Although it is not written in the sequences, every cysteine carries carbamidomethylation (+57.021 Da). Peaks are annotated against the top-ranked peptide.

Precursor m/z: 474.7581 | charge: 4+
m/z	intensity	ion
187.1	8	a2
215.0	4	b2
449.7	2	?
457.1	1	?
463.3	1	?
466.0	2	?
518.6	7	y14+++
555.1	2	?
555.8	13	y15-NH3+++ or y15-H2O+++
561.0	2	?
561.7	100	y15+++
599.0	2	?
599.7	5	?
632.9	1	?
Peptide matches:
#1 TLEANTHVKHFSLAATR (prob. 0.60)

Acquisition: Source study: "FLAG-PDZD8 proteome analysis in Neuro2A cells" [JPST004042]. The sample derives from Mus musculus. The sample: strain: Neuro2A; material: cells; extract: anti-FLAG immunoprecipitate, SDS-PAGE separated. The protease here was trypsin. The peptides were measured on LTQ Orbitrap. Fragment tolerance: 0.5 m/z.